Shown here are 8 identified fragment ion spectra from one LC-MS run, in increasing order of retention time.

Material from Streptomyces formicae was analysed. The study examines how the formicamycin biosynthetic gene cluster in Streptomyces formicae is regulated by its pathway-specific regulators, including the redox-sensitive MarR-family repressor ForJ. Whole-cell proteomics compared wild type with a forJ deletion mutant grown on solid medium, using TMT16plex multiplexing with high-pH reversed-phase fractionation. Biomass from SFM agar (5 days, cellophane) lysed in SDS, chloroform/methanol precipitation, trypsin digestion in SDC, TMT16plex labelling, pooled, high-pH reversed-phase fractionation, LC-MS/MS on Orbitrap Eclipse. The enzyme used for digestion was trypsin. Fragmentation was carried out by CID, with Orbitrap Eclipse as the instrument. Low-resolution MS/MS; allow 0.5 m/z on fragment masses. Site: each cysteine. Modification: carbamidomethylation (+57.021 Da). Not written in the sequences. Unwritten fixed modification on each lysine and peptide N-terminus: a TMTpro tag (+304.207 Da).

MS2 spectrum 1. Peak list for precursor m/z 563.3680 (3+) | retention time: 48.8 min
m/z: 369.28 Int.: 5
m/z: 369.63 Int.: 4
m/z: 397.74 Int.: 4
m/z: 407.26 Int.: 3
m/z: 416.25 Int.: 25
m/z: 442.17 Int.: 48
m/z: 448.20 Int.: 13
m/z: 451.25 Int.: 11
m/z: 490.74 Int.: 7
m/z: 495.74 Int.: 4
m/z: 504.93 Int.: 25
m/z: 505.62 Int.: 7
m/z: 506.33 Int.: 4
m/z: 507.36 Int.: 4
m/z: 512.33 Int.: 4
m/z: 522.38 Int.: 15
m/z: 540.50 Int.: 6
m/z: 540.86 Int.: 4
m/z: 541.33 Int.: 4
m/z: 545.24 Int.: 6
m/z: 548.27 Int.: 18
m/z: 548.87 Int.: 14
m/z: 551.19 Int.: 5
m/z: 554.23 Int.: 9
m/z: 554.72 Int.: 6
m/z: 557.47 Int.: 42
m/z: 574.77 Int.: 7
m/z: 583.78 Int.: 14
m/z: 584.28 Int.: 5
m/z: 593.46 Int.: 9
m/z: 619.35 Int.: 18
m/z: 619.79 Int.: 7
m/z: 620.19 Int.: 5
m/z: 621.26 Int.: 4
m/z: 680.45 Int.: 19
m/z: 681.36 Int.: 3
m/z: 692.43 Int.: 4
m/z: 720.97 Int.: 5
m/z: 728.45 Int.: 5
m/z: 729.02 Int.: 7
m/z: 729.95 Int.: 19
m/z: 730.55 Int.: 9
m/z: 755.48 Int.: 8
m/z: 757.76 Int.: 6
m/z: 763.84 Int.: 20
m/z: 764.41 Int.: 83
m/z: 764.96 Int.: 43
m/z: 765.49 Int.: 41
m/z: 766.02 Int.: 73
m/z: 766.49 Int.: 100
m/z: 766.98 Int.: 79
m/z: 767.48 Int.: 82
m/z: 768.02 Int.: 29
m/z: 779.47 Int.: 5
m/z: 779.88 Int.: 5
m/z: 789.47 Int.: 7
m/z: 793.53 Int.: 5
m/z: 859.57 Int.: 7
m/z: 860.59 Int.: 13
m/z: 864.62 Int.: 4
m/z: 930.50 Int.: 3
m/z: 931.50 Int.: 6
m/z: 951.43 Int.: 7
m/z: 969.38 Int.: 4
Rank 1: KGTLSAAK
Estimated confidence: 0.99
Taxon: Streptomyces formicae | Residues whose order the peaks leave open: K1-T3
Peak identities: y(6)++ or b(3)++ (448.20) | y(1)+ (451.25) | b(4)++ (504.93) | y(2)+ (522.38) | b(5)++ (548.27) | precursor-H2O+++ (557.47) | b(6)++ (583.78) | y(3)+ (593.46) | b(7)++ (619.35) | y(4)+ (680.45) | y(4)+ 13C (681.36) | a(2)+ (766.49) | y(5)+ (793.53)

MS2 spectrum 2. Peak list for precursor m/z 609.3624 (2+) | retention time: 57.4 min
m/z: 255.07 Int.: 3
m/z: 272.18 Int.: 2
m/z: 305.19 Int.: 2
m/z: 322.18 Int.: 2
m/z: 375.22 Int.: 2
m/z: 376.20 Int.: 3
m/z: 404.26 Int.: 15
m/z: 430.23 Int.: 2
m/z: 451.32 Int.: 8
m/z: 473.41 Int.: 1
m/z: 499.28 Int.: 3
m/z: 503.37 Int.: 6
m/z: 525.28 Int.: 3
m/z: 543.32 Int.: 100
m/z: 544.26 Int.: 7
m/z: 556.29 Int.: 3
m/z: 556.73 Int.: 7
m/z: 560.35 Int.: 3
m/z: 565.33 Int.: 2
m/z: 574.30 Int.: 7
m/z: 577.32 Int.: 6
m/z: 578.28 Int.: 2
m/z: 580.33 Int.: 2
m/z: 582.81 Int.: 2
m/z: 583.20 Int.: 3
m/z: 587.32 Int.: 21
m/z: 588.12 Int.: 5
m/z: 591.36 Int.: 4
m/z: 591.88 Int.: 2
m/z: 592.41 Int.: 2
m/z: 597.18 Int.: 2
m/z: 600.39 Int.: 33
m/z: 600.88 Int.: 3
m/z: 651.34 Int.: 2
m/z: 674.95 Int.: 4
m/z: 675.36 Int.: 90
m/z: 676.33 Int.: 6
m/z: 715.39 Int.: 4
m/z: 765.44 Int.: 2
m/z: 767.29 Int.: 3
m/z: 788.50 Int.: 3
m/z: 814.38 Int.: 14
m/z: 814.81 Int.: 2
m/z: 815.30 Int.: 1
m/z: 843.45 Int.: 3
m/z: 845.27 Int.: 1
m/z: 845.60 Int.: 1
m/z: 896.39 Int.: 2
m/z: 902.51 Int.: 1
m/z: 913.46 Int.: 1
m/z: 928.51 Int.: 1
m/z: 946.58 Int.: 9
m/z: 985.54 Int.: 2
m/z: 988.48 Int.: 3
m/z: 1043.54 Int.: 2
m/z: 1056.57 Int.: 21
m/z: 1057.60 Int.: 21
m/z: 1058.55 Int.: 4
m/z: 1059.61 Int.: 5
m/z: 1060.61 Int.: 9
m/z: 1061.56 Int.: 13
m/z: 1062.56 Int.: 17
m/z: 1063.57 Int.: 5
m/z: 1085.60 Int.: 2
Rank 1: VVGDIGTPR
Estimated confidence: 0.99
Taxon: Streptomyces formicae | Residues whose order the peaks leave open: G6-T7, P8-R9
Peak identities: y(2)-NH3+ (255.07) | y(2)+ (272.18) | a(1)+ (376.20) | b(1)+ (404.26) | b(2)+ (503.37) | y(5)-H2O+ (525.28) | y(5)+ (543.32) | y(5)+ 13C (544.26) | b(3)+ (560.35) | precursor-H2O++ (600.39) | b(4)+ (675.36) | b(4)+ 13C (676.33) | y(7)+ (715.39) | b(5)+ (788.50) | y(8)+ (814.38) | b(7)-H2O+ (928.51) | b(7)+ (946.58)

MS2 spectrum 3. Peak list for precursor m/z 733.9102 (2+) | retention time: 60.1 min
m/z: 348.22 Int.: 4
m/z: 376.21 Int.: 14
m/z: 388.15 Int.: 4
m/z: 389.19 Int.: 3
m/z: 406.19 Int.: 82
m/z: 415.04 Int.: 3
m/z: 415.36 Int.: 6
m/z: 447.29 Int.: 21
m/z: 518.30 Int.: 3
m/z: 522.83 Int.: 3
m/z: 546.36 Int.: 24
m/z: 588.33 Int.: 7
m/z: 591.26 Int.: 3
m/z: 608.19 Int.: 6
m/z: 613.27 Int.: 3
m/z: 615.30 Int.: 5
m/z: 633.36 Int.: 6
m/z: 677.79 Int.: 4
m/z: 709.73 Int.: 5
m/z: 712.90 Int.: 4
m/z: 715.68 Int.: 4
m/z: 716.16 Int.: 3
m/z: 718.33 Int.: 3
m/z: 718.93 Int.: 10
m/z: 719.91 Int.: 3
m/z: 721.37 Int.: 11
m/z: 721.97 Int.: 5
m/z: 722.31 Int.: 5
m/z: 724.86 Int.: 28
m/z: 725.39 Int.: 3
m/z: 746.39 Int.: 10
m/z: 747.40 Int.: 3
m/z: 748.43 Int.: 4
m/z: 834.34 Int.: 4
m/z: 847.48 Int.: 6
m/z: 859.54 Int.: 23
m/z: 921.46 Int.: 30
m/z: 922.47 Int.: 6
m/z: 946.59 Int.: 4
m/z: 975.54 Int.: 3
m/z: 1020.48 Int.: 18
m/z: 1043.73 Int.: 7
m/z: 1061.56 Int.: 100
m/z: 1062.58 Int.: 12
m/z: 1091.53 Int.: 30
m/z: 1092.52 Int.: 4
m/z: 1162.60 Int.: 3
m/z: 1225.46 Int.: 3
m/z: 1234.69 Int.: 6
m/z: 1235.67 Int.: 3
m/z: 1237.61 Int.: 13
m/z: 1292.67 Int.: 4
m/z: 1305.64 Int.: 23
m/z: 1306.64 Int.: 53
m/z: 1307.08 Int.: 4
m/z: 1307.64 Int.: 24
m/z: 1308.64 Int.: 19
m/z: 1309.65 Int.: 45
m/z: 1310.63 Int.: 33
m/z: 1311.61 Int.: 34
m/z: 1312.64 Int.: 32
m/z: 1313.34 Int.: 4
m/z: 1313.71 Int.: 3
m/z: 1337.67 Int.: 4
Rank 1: AAVSIISDSGSR
Estimated confidence: 0.99
Taxon: Streptomyces formicae | Residues whose order the peaks leave open: S9-S11
Peak identities: a(1)+ (348.22) | b(1)+ (376.21) | y(4)-H2O+ (388.15) | y(4)+ (406.19) | b(2)+ (447.29) | a(3)+ (518.30) | b(3)+ (546.36) | y(6)-NH3+ (591.26) | y(6)+ (608.19) | b(4)-H2O+ (615.30) | b(4)+ (633.36) | y(7)+ (721.37) | precursor-H2O++ (724.86) | b(5)+ (746.39) | b(5)+ 13C (747.40) | y(8)+ (834.34) | b(6)+ (859.54) | y(9)+ (921.46) | y(9)+ 13C (922.47) | b(7)+ (946.59) | y(10)+ (1020.48) | b(8)-H2O+ (1043.73) | b(8)+ (1061.56) | b(8)+ 13C (1062.58) | y(11)+ (1091.53) | y(11)+ 13C (1092.52) | b(11)+ (1292.67)

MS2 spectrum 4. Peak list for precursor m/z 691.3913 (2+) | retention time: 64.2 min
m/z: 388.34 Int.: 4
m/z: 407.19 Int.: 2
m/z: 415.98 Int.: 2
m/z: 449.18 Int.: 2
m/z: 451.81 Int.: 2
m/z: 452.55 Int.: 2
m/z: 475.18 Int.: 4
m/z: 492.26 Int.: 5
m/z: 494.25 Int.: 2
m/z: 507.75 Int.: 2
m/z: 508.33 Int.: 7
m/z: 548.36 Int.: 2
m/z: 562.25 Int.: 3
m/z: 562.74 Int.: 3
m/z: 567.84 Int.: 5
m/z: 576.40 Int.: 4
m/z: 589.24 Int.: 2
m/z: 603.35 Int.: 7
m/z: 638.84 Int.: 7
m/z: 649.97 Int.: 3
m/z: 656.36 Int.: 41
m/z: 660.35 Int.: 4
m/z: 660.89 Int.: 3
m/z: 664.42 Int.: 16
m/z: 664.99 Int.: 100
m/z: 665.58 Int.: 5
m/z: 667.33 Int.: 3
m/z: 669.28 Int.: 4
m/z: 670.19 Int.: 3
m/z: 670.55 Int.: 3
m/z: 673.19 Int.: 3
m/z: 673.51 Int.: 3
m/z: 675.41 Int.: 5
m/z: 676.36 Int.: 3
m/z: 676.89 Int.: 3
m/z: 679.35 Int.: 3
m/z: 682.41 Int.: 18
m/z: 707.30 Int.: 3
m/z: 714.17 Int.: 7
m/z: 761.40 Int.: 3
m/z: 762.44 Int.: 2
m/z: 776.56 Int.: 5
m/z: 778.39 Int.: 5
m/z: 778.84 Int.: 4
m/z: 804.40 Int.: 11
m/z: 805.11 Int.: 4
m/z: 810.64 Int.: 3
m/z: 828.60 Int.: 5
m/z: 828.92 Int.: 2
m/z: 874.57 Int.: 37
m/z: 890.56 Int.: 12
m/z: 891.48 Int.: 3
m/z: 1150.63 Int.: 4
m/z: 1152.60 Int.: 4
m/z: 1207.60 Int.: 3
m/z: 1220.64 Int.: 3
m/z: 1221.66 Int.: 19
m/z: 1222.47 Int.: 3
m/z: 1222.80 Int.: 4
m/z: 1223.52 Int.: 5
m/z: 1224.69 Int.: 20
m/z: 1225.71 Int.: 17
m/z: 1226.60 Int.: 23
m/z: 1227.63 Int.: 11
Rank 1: GSLLTNPYGR
Estimated confidence: 0.90
Taxon: Streptomyces formicae | Residues whose order the peaks leave open: G1-S2, P7-Y8
Peak identities: b(2)+ (449.18) | y(4)+ (492.26) | b(3)+ (562.25) | y(5)-NH3+ (589.24) | b(4)+ (675.41) | precursor-H2O++ (682.41) | y(6)+ (707.30) | b(5)+ (776.56) | b(6)+ (890.56) | b(6)+ 13C (891.48) | b(8)+ (1150.63) | b(9)+ (1207.60)

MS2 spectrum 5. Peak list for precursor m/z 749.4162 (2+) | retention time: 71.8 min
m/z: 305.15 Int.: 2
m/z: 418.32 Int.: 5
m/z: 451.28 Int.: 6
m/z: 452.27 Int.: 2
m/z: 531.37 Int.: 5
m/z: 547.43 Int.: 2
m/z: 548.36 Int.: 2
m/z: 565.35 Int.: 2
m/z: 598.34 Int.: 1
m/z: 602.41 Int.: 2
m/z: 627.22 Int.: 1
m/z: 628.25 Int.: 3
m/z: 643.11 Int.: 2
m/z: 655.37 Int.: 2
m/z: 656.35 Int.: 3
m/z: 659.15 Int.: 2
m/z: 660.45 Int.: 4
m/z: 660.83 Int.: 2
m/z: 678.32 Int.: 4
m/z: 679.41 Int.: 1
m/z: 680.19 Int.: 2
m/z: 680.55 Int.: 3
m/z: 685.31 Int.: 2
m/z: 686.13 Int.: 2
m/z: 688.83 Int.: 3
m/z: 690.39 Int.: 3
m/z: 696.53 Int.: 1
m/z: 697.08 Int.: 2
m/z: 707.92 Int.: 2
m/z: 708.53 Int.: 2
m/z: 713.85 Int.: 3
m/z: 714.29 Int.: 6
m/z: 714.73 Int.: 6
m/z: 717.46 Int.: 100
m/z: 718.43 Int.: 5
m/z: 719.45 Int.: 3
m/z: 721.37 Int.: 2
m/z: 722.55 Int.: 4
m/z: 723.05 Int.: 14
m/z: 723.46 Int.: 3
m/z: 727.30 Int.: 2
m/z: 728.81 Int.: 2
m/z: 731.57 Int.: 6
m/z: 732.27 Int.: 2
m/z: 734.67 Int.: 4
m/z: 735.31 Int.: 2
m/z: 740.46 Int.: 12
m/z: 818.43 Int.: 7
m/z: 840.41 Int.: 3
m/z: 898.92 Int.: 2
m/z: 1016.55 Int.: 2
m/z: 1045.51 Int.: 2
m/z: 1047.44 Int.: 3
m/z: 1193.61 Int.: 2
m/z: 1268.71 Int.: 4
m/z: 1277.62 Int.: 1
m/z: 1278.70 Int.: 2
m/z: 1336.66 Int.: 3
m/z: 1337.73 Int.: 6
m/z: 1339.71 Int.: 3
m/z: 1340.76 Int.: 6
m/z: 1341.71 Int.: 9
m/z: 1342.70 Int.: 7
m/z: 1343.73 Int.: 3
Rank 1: LM(ox)DYGFK
Estimated confidence: 0.90
Taxon: Streptomyces formicae | Residues whose order the peaks leave open: none
Peak identities: b(1)+ (418.32) | y(1)+ (451.28) | y(1)+ 13C (452.27) | b(2)+ (565.35) | y(2)+ (598.34) | y(3)+ (655.37) | b(3)+ (680.19) | precursor-H2O++ (740.46) | y(4)+ (818.43) | b(6)+ (1047.44)

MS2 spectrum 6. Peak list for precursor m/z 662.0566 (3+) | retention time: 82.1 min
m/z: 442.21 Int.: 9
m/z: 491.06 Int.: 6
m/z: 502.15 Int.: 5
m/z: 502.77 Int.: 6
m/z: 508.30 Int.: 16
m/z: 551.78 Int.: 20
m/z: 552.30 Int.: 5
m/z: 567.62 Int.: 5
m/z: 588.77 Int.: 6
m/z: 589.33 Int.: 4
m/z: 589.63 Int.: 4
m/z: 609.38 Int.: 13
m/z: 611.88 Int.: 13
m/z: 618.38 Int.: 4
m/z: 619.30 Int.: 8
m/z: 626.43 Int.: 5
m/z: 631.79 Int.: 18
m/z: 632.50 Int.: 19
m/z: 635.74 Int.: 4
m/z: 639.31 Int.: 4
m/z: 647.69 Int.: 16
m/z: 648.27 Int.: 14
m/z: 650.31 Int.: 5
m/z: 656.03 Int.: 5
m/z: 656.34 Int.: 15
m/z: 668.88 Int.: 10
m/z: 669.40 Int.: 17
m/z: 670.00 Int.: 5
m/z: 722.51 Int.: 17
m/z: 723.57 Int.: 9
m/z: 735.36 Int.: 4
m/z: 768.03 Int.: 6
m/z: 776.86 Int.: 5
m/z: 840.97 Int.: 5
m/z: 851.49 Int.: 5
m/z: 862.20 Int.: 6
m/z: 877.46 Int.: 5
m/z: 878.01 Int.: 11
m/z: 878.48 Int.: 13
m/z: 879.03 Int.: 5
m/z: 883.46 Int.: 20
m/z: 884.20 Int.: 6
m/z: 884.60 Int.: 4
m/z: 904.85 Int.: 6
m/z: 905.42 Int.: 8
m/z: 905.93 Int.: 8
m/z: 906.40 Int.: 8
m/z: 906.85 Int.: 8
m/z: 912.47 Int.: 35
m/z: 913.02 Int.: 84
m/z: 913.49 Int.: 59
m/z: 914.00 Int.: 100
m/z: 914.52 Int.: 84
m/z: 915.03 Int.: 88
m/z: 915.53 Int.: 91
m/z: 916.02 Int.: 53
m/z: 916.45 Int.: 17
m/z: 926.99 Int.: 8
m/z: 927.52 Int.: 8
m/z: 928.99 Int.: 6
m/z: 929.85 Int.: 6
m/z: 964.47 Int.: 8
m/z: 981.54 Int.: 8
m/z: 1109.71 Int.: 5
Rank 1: TLESLREELTGK
Estimated confidence: 0.90
Taxon: Streptomyces formicae | Residues whose order the peaks leave open: T1-E3, L5-R6, G11-K12
Peak identities: b(6)++ (502.77) | y(2)+ (508.30) | y(3)+ (609.38) | b(8)++ (631.79) | b(3)+ (648.27) | precursor-H2O+++ (656.34) | y(9)++ (668.88) | y(4)+ (722.51) | y(4)+ 13C (723.57) | b(4)+ (735.36) | y(5)+ (851.49)

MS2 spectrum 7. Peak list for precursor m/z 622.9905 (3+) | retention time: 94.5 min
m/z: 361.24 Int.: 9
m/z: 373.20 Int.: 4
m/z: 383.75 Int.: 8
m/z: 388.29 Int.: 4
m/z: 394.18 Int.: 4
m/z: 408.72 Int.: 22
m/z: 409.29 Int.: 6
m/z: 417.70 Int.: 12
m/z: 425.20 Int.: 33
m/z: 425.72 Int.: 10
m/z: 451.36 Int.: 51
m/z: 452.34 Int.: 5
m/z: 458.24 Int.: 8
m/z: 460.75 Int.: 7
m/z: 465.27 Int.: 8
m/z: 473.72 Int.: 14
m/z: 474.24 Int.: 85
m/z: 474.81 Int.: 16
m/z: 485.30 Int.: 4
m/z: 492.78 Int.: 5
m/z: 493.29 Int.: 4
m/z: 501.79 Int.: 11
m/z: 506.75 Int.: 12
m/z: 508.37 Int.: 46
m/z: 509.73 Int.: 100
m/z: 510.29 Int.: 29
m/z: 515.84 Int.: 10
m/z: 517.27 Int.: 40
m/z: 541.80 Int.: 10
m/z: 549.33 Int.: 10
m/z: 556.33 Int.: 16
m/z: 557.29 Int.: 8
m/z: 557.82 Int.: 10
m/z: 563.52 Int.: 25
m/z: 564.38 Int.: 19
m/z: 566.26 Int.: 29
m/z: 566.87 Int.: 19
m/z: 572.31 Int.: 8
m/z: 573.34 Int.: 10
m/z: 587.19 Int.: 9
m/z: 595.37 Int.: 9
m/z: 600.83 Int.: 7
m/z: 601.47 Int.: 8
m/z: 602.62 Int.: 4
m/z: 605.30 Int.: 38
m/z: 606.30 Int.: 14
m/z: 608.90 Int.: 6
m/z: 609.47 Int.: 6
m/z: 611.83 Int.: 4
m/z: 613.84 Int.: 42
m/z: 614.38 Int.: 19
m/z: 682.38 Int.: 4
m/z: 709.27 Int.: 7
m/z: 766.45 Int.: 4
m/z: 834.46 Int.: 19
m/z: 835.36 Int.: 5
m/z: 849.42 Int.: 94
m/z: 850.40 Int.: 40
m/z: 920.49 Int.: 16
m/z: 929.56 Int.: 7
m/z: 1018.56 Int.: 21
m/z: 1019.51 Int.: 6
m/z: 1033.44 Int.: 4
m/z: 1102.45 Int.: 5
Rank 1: DELTALAPEFDWR
Estimated confidence: 0.90
Taxon: Streptomyces formicae | Residues whose order the peaks leave open: D1-E2, L3-A5, P8-D11, W12-R13
Peak identities: y(2)+ (361.24) | y(6)++ (425.20) | y(3)-H2O+ (458.24) | y(7)++ (460.75) | b(6)-H2O++ (465.27) | b(6)++ (474.24) | b(7)++ (509.73) | y(8)++ (517.27) | b(2)+ (549.33) | b(9)-H2O++ (613.84) | b(5)+ (834.46) | b(5)+ 13C (835.36) | y(6)+ (849.42) | y(6)+ 13C (850.40) | y(7)+ (920.49) | b(6)-H2O+ (929.56) | b(7)+ (1018.56) | b(7)+ 13C (1019.51) | y(8)+ (1033.44)

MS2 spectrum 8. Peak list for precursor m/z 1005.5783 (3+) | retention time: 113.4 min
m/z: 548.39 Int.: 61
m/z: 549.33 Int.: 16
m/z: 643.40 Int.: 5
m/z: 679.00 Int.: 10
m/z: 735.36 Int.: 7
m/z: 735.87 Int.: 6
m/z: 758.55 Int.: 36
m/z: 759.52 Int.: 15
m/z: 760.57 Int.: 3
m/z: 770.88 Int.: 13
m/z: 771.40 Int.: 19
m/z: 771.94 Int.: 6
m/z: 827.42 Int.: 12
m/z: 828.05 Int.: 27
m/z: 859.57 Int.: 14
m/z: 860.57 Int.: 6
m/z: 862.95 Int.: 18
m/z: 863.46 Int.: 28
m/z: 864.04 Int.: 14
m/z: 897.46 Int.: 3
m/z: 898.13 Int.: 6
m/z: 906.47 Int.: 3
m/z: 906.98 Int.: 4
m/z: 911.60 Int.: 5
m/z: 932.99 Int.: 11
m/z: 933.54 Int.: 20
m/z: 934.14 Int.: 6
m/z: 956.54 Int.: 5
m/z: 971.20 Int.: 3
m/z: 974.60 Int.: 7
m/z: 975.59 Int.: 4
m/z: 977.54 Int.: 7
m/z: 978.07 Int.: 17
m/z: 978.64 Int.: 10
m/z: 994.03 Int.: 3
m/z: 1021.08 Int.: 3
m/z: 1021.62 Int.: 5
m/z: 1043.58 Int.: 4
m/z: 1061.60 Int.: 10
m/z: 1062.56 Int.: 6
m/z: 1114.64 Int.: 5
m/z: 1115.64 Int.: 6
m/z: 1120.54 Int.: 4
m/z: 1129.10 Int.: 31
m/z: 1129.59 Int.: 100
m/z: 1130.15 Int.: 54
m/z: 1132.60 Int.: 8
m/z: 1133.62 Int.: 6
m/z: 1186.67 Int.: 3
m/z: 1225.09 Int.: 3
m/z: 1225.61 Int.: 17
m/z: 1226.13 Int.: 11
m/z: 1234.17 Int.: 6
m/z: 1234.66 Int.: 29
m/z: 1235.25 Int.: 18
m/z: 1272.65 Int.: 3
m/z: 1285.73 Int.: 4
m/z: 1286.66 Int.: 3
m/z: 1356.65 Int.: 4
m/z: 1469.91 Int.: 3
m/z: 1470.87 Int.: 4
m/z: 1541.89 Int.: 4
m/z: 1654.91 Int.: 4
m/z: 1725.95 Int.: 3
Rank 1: LTEPAADLAVALALASAASDTPLPK
Estimated confidence: 0.85
Taxon: Streptomyces formicae | Residues whose order the peaks leave open: L1-V10, S16-A17, P22-L23, P24-K25
Peak identities: y(2)+ (548.39) | y(2)+ 13C (549.33) | b(11)++ (679.00) | b(12)++ (735.36) | y(4)+ (758.55) | y(4)+ 13C (759.52) | b(13)++ (771.40) | b(14)++ (827.42) | y(5)+ (859.57) | y(5)+ 13C (860.57) | b(15)++ (863.46) | b(17)-H2O++ (932.99) | y(6)-H2O+ (956.54) | y(6)+ (974.60) | y(6)+ 13C (975.59) | b(18)++ (977.54) | b(19)++ (1021.08) | y(7)-H2O+ (1043.58) | y(7)+ (1061.60) | y(7)+ 13C (1062.56) | y(8)-H2O+ (1114.64) | b(21)++ (1129.59) | y(8)+ (1132.60) | y(8)+ 13C (1133.62) | b(23)-H2O++ or b(23)-NH3++ (1225.61) | b(23)++ (1234.66) | y(10)-H2O+ (1272.65) | b(10)+ (1285.73) | b(10)+ 13C (1286.66) | b(11)+ (1356.65) | b(12)+ (1469.91) | b(12)+ 13C (1470.87)